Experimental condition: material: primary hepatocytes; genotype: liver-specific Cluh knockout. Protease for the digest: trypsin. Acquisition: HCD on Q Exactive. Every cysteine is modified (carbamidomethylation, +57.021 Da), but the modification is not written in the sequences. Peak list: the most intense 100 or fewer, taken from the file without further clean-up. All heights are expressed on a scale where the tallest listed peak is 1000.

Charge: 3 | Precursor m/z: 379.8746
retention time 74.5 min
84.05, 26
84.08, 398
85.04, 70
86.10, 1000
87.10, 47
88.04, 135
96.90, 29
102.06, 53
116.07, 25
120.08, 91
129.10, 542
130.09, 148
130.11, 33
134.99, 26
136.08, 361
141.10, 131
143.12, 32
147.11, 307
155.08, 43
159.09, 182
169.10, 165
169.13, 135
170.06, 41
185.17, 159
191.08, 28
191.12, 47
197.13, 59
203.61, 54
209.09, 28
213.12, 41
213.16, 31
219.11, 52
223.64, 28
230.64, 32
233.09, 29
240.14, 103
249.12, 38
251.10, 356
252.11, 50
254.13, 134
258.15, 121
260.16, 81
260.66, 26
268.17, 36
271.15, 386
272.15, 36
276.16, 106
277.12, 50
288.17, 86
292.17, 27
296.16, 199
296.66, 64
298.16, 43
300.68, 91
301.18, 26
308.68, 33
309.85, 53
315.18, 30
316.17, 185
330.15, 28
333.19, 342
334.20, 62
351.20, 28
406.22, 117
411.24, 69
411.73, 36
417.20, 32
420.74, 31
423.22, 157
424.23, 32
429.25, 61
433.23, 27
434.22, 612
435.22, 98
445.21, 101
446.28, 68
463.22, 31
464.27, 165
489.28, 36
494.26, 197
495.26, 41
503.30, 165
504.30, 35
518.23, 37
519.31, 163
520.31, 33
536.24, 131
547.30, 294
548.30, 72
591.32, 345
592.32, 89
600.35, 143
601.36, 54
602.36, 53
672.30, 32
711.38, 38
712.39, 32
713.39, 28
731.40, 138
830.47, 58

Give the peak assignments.
147.11 y1 +K, 276.16 y2 +E, 423.22 y3 +F, 494.26 y4 +A, 591.32 y5 +P, 296.16 y5(2+), 271.15 b2 +NR, 434.22 b3 +Y, 547.30 b4 +L, 129.10 y1-H2O, 130.09 y1-NH3, 258.15 y2-H2O, 254.13 b2-NH3, 406.22 a3, 519.31 a4, 141.10 internal PA-CO, 169.10 internal PA, 191.12 internal AF-CO, 219.11 internal AF, 249.12 internal FE-CO, 277.12 internal FE, 316.17 internal PAF, 429.25 internal LPAF, 445.21 internal PAFE, 84.05 imm E-H2O, 84.08 imm K-NH3, 86.10 imm L/I, 102.06 imm E, 120.08 imm F, 136.08 imm Y, 87.10 imm L/I isotope, 130.11 y1-H2O isotope, 272.15 b2 isotope, 296.66 y5(2+) isotope, 424.23 y3 isotope, 435.22 b3 isotope, 495.26 y4 isotope, 520.31 a4 isotope, 548.30 b4 isotope, 592.32 y5 isotope

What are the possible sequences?
NRYLPAFEK [confident, 99%]
Likely interfering peptide: DYKEPGIWK, charge 3, m/z 379.20; its peaks: 333.19 y2, 446.28 y3, 503.30 y4, 536.24 b4, 600.35 y5